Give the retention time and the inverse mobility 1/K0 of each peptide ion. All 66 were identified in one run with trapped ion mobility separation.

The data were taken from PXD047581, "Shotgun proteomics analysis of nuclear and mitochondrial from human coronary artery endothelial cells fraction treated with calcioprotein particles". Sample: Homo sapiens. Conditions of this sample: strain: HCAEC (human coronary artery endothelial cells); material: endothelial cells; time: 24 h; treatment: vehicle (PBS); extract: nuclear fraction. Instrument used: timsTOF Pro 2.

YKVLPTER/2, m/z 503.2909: 11.1 min, 1/K0 0.852
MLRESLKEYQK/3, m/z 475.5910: 10.2 min, 1/K0 0.823
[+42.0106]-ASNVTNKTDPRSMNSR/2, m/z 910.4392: 11.3 min, 1/K0 1.071
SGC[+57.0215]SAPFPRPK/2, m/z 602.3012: 10.9 min, 1/K0 0.893
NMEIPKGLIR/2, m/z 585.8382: 24.8 min, 1/K0 0.903
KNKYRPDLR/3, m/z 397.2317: 7.0 min, 1/K0 0.733
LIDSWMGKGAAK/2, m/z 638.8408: 18.7 min, 1/K0 0.969
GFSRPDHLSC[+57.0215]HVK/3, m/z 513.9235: 9.1 min, 1/K0 0.837
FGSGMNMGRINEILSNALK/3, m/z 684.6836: 45.4 min, 1/K0 0.892
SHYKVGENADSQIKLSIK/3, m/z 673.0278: 16.4 min, 1/K0 0.943
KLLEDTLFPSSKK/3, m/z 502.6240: 22.2 min, 1/K0 0.772
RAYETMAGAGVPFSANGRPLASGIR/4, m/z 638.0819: 29.3 min, 1/K0 0.934
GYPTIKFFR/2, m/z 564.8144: 28.3 min, 1/K0 0.906
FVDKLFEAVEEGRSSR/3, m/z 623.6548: 31.3 min, 1/K0 0.897
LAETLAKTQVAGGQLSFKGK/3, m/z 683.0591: 22.2 min, 1/K0 0.988
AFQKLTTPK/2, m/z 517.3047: 10.2 min, 1/K0 0.869
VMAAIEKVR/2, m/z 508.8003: 12.0 min, 1/K0 0.879
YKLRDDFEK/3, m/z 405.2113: 10.8 min, 1/K0 0.694
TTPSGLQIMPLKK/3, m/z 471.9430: 24.7 min, 1/K0 0.815
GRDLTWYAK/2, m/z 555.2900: 14.6 min, 1/K0 0.882
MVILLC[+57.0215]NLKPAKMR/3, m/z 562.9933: 30.3 min, 1/K0 0.820
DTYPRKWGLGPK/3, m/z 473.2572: 15.3 min, 1/K0 0.710
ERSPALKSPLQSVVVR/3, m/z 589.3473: 22.6 min, 1/K0 0.851
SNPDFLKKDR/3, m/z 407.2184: 8.8 min, 1/K0 0.711
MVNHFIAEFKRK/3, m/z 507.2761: 14.4 min, 1/K0 0.814
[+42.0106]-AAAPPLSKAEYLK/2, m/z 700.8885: 27.5 min, 1/K0 1.040
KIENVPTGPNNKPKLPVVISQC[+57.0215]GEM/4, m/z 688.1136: 29.7 min, 1/K0 0.897
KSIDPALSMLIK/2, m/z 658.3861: 34.0 min, 1/K0 0.947
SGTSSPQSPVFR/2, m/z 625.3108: 14.1 min, 1/K0 0.910
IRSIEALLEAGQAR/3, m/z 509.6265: 31.6 min, 1/K0 0.821
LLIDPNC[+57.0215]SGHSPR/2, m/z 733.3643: 16.0 min, 1/K0 1.027
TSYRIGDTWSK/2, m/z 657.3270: 15.6 min, 1/K0 0.941
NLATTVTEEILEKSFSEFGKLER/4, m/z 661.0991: 51.4 min, 1/K0 0.895
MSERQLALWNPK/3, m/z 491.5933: 24.1 min, 1/K0 0.779
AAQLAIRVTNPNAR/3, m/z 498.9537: 17.1 min, 1/K0 0.837
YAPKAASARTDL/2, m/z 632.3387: 10.1 min, 1/K0 0.951
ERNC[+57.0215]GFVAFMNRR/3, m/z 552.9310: 18.4 min, 1/K0 0.852
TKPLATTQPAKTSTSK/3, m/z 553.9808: 7.2 min, 1/K0 0.880
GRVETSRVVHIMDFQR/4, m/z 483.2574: 20.2 min, 1/K0 0.816
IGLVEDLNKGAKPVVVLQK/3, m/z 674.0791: 31.5 min, 1/K0 0.901
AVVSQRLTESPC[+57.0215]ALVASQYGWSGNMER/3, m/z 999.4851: 37.7 min, 1/K0 1.037
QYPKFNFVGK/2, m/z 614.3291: 22.1 min, 1/K0 0.946
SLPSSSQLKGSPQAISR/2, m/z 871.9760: 16.2 min, 1/K0 1.129
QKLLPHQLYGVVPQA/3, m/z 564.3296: 30.4 min, 1/K0 0.808
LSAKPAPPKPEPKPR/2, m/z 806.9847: 8.0 min, 1/K0 1.048
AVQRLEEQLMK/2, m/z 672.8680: 17.4 min, 1/K0 1.001
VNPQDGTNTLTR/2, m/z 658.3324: 11.8 min, 1/K0 0.937
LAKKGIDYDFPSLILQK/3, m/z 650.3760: 36.4 min, 1/K0 0.864
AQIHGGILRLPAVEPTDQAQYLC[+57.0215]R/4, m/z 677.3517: 35.3 min, 1/K0 0.938
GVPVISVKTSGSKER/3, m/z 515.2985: 11.9 min, 1/K0 0.795
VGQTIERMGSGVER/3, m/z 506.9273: 12.7 min, 1/K0 0.778
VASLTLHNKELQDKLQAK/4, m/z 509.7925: 17.8 min, 1/K0 0.795
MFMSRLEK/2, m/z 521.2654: 14.3 min, 1/K0 0.889
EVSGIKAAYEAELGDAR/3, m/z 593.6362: 24.6 min, 1/K0 0.837
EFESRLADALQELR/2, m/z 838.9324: 39.7 min, 1/K0 1.120
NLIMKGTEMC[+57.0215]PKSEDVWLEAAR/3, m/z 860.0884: 33.6 min, 1/K0 0.992
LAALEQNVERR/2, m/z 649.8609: 12.3 min, 1/K0 0.959
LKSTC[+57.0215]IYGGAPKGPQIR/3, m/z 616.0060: 15.5 min, 1/K0 0.913
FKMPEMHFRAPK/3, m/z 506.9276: 22.0 min, 1/K0 0.791
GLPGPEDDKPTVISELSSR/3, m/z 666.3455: 30.7 min, 1/K0 0.868
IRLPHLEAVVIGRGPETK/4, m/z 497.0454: 29.3 min, 1/K0 0.830
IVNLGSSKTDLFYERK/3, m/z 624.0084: 22.9 min, 1/K0 0.910
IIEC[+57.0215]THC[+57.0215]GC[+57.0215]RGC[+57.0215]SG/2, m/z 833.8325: 7.7 min, 1/K0 1.036
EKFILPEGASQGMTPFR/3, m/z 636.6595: 35.3 min, 1/K0 0.820
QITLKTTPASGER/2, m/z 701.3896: 11.3 min, 1/K0 0.971
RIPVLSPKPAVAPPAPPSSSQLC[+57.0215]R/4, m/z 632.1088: 28.1 min, 1/K0 0.968